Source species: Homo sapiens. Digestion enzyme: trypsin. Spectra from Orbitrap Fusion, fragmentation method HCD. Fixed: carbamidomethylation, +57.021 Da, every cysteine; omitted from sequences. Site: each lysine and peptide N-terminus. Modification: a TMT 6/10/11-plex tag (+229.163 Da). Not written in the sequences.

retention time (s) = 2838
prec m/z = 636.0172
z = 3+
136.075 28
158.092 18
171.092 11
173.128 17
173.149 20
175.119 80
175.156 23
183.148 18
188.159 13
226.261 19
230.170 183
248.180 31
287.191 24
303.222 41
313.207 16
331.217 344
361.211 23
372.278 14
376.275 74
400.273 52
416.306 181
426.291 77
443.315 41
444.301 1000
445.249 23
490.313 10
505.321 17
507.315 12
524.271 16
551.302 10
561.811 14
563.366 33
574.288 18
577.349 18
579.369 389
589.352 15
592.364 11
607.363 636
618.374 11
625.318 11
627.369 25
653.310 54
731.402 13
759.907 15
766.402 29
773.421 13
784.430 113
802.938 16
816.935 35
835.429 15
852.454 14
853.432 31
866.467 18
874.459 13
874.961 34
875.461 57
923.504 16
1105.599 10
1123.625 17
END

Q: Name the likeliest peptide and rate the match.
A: MYELSLRPIEGNVR [secure]

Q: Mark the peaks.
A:
| m/z | ion |
|---|---|
| 230.170 | cleaved tag |
| 784.430 | y7 |
| 175.119 | y1 |
| 653.310 | b3 |
| 816.935 | b12 2+ |
| 853.432 | b5 |
| 766.402 | b4 |
| 136.075 | immonium Y |
| 627.369 | y11 2+ |
| 445.249 | y4 |
| 361.211 | b1 |
| 574.288 | y5 |
| 158.092 | y1-NH3 |
| 866.467 | b13 2+ |
| 1123.625 | y10-NH3 |
| 524.271 | b2 |
| 923.504 | y8-NH3 |
| 759.907 | b11 2+ |
| 561.811 | b7 2+ |
| 773.421 | y13 2+ |
| 731.402 | b10 2+ |
| 625.318 | a3 |
| 1105.599 | b7-NH3 |

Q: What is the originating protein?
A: Rho GTPase-activating protein 35 (ARHGAP35, Q9NRY4), residues 632 to 645.

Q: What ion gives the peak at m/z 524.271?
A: m/z 524.271: b2, the first 2 residues (MY), charge 1+.

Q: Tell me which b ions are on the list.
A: b1, b2, b3, b4, b5, b7, b10, b11, b12 and b13.